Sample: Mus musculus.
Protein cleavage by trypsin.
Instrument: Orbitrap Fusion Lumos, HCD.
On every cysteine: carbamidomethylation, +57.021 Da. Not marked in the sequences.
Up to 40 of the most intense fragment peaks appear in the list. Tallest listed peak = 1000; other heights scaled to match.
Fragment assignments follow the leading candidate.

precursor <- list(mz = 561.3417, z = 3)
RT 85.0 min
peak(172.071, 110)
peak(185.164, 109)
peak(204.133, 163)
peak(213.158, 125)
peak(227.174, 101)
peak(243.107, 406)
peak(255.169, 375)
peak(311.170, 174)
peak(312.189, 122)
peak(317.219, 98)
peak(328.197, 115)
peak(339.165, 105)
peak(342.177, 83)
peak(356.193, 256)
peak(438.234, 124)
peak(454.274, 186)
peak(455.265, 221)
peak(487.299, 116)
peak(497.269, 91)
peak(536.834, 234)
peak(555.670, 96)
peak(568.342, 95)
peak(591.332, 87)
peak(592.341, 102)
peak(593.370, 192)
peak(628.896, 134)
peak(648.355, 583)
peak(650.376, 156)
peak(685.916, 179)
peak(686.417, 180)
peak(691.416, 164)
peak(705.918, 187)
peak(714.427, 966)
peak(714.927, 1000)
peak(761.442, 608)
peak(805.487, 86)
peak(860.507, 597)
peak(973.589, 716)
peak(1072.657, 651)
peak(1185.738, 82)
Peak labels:
int GN 172.071
int IV-28 185.164
y2 204.133
int IV 213.158
a2 227.174
int GNA 243.107
b2 255.169
b3 312.189
y3 317.219
int LGNA 356.193
y4 454.274
y9^2 487.299
b5 497.269
y10^2 536.834
prec-17^3 555.670
y5 591.332
b6-18 592.341
y11^2 593.370
y12^2 628.896
y6 648.355
y13^2 685.916
y13^2 iso1 686.417
b7-18 691.416
y14-17^2 705.918
y14^2 714.427
y14^2 iso1 714.927
y7 761.442
b8-17 805.487
y8 860.507
y9 973.589
y10 1072.657
y11 1185.738
Match: (+27.99)-LLGNAIVIVLGHHLGK (prob. 35%)
Neutral mass: 1681.003 Da